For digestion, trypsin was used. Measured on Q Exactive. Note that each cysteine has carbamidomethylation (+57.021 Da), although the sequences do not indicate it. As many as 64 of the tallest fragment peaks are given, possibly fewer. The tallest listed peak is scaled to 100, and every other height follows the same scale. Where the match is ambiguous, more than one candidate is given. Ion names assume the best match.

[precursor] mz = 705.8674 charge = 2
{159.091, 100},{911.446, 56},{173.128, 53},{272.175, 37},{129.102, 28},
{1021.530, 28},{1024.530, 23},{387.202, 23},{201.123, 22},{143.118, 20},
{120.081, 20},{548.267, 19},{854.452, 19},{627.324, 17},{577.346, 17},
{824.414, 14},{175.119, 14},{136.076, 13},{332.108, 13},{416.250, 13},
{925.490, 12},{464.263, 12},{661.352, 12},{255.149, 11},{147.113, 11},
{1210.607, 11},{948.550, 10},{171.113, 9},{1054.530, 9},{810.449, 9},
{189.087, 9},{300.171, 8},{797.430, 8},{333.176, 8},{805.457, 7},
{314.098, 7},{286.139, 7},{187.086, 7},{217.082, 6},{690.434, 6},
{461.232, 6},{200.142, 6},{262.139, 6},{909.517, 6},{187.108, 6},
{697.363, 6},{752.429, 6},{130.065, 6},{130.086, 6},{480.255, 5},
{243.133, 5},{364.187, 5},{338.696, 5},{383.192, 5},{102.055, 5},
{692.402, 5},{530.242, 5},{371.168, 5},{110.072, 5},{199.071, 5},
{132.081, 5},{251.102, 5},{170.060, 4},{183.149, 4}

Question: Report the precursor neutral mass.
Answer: 1409.720 Da, from (m/z − 1.00728) × 2.

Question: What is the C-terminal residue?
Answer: Lysine, symbol K.

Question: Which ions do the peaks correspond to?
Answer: [(147.113, "y1+ +K"), (262.139, "y2+ +D"), (333.176, "y3+ +A"), (461.232, "y4+ +Q"), (548.267, "y5+ +S"), (661.352, "y6+ +L"), (824.414, "y7+ +Y"), (911.446, "y8+ +S"), (1024.530, "y9+ +I"), (1210.607, "y10+ +W"), (201.123, "b2+ +SI"), (387.202, "b3+ +W"), (129.102, "y1-H2O+"), (130.086, "y1-NH3+"), (173.128, "a2+"), (251.102, "internal-SY"), (272.175, "internal-IW-CO"), (300.171, "internal-IW"), (364.187, "internal-ISY"), (136.076, "Y immonium"), (159.091, "W immonium")]

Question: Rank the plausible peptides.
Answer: SIWISYLSQADK
Certainty: secure

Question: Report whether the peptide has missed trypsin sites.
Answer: None present.

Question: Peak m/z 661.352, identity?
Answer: m/z 661.352 = y6+; the last 6 residues (LSQADK), charge 1+.

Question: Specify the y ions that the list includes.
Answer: y1, y2, y3, y4, y5, y6, y7, y8, y9 and y10.

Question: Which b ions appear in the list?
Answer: b2 and b3.